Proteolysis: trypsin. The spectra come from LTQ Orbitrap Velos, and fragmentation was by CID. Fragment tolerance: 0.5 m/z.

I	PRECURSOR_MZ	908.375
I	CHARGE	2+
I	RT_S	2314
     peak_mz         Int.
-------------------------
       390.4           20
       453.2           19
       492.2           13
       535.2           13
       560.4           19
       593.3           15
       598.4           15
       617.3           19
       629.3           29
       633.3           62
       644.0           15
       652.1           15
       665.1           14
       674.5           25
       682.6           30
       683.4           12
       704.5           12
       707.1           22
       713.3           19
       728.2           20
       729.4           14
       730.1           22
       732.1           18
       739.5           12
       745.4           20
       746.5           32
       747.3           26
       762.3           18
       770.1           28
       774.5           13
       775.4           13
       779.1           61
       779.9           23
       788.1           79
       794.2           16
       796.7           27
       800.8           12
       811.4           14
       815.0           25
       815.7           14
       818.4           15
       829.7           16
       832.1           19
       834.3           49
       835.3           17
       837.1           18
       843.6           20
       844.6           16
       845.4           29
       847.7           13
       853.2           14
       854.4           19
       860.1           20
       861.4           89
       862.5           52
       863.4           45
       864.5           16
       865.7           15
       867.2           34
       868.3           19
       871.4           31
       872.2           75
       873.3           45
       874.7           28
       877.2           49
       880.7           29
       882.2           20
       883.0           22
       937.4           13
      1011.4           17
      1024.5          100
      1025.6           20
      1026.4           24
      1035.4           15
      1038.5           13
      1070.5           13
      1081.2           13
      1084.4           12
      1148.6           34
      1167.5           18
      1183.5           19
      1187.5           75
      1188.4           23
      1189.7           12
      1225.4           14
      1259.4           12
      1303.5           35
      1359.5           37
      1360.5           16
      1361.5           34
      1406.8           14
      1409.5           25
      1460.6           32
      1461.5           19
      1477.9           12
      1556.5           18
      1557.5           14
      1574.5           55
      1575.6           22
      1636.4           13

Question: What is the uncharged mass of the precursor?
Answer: Using (m/z − 1.00728) × 2, the mass is 1814.735 Da.

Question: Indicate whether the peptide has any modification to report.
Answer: Yes, this peptide has phosphorylation on Y11.

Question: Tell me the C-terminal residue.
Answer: Lysine, i.e. K.

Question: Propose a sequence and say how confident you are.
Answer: IQNTGDYYDLY(ph)GGEK, secure

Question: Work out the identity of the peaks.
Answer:
mz,ion
390.4,y4
629.3,b6
633.3,y5
746.5,y6
788.1,y13++
861.4,y7
862.5,y7 iso1
937.4,b8-H2O
1024.5,y8
1025.6,y8 iso1
1070.5,b9
1183.5,b10
1187.5,y9
1188.4,y9 iso1
1359.5,y11
1360.5,y11 iso1
1409.5,b11-NH3
1460.6,y12
1461.5,y12 iso1
1574.5,y13
1575.6,y13 iso1

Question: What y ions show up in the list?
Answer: y4, y5, y6, y7, y8, y9, y11, y12 and y13.

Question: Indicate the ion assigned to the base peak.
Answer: The peak at m/z 1024.5 belongs to y8, i.e. the last 8 residues (YDLYGGEK), charge 1+.

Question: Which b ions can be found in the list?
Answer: b6, b9 and b10.

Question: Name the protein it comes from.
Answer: Tyrosine-protein phosphatase non-receptor type 11 (PTPN11, Q06124), residues 56 to 70.